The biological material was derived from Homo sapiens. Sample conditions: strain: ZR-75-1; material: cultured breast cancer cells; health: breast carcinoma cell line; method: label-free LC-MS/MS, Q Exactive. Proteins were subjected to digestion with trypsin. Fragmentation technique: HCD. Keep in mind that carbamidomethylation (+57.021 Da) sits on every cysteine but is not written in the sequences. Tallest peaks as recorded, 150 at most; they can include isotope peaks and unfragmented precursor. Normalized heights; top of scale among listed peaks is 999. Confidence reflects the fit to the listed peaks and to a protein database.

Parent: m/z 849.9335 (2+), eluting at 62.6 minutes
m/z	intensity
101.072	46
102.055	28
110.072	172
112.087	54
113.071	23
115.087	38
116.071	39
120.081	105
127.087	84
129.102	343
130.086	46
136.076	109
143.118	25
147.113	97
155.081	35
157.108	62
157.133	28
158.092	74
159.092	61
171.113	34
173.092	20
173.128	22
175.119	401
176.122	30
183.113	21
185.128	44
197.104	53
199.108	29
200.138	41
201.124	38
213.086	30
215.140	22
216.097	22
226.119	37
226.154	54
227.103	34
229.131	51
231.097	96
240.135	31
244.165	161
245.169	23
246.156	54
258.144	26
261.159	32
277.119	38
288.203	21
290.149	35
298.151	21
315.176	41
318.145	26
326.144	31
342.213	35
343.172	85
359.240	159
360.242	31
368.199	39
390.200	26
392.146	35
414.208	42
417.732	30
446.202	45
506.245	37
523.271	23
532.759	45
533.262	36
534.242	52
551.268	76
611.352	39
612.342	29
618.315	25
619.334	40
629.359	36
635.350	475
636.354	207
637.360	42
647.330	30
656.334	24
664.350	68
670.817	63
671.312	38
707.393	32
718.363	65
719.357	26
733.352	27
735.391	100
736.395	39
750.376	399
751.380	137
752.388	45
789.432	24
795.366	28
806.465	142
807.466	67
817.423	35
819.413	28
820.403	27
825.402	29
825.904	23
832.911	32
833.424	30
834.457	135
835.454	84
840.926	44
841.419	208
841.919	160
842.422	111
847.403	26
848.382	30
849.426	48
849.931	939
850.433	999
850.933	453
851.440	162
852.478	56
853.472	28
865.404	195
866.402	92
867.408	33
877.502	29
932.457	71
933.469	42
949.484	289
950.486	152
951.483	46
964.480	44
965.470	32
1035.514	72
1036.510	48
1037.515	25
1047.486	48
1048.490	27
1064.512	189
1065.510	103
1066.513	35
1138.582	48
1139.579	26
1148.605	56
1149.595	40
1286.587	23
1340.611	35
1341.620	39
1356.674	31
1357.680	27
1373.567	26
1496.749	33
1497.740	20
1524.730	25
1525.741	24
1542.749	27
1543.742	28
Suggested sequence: RGEAHLAVN[+0.9840]DFELAR (99%)
PTMs: deamidation on N9
Elemental formula: C73H115N23O24
Monoisotopic mass: 1697.8485 Da
Intensity explained: 77%
Protein's organism: Homo sapiens
Precursor neutral mass: 1697.852 Da
Residues the ladder does not order: G2-E3, F11-E12
Annotated peaks: 102.055 = imm. E, 110.072 = imm. H, 112.087 = imm. R-NH3, 120.081 = imm. F, 143.118 = internal AV-CO, 157.108 = y1-H2O, 157.133 = internal LA-CO, 158.092 = y1-NH3, 171.113 = internal AV, 175.119 = y1, 176.122 = y1 isotope, 185.128 = internal LA, 197.104 = b2-NH3, 229.131 = y2-NH3, 246.156 = y2, 277.119 = internal FE, 315.176 = a3, 326.144 = b3-NH3, 342.213 = y3-NH3, 343.172 = b3, 359.240 = y3, 360.242 = y3 isotope, 368.199 = b7++, 390.200 = internal FEL, 392.146 = internal DFE, 414.208 = b4, 417.732 = b8++, 523.271 = a5, 532.759 = b10++, 533.262 = b10++ isotope, 534.242 = b5-NH3, 551.268 = b5, 618.315 = y5-NH3, 635.350 = y5, 636.354 = a6, 637.360 = a6 isotope, 647.330 = b6-NH3, 664.350 = b6, 670.817 = b12++, 671.312 = b12++ isotope, 707.393 = a7, 718.363 = b7-NH3, 733.352 = y6-NH3, 735.391 = b7, 736.395 = b7 isotope, 750.376 = y6, 751.380 = y6 isotope, 752.388 = y6 2nd isotope, 806.465 = a8, 807.466 = a8 isotope, 817.423 = b8-NH3, 834.457 = b8, 835.454 = b8 isotope, 840.926 = precursor-H2O++, 841.419 = precursor-NH3++, 841.919 = precursor-NH3++ isotope, 842.422 = precursor-NH3++ 2nd isotope, 847.403 = y7-H2O, 849.931 = precursor++, 850.433 = precursor++ isotope, 850.933 = precursor++ 2nd isotope, 851.440 = precursor++ 3rd isotope, 865.404 = y7, 866.402 = y7 isotope, 867.408 = y7 2nd isotope, 932.457 = b9-NH3, 949.484 = b9, 950.486 = b9 isotope, 951.483 = b9 2nd isotope, 964.480 = y8, 1035.514 = y9, 1036.510 = a10, 1037.515 = a10 isotope, 1047.486 = b10-NH3, 1048.490 = b10-NH3 isotope, 1064.512 = b10, 1065.510 = b10 isotope, 1066.513 = b10 2nd isotope, 1148.605 = y10, 1340.611 = b12, 1341.620 = b12 isotope, 1356.674 = y12, 1357.680 = y12 isotope, 1496.749 = a14, 1497.740 = a14 isotope, 1524.730 = b14, 1525.741 = b14 isotope, 1542.749 = y14, 1543.742 = y14 isotope